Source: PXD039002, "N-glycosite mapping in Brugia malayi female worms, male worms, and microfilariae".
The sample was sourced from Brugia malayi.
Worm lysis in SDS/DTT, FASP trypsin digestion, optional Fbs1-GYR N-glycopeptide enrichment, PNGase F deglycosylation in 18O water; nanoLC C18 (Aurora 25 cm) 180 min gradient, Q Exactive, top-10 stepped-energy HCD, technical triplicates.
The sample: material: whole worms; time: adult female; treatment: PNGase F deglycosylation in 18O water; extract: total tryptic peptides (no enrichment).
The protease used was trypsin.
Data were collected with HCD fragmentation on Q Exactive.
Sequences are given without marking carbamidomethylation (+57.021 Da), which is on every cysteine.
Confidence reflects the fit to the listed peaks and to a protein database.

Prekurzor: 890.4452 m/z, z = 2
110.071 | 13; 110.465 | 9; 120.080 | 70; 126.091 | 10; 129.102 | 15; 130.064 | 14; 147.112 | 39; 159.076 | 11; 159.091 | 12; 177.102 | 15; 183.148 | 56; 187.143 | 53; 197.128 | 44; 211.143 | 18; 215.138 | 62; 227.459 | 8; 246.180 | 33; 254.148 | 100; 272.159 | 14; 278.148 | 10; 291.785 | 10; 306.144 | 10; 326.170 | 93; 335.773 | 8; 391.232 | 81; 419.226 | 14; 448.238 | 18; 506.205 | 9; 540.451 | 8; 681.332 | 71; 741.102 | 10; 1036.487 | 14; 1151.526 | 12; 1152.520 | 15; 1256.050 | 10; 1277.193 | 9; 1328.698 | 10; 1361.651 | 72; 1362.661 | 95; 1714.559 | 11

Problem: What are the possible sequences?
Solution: ITGFPLDMNTLESDVK
Reliability: 99%
Also possible: none found

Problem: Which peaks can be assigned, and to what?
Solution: 120.080 [Imm-F]; 129.102 [y1-H2O]; 147.112 [y1]; 159.076 [TG internal]; 183.148 [PL-CO internal]; 187.143 [a2]; 197.128 [b2-H2O]; 211.143 [PL internal]; 215.138 [b2]; 246.180 [y2]; 254.148 [b3-H2O]; 272.159 [b3]; 306.144 [TGF internal]; 326.170 [PLD internal]; 391.232 [a4]; 419.226 [b4]; 448.238 [y4]; 681.332 [y12²⁺]; 1036.487 [y9]; 1151.526 [y10]; 1152.520 [y10 iso1]; 1361.651 [y12]; 1362.661 [y12 iso1]

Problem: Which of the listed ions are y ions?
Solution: y1, y2, y4, y9, y10 and y12.

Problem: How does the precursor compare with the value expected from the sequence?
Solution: Error in ppm: -0.1 (calculated m/z 890.4453).

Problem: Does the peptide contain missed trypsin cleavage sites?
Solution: No.

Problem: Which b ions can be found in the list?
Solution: b2, b3 and b4.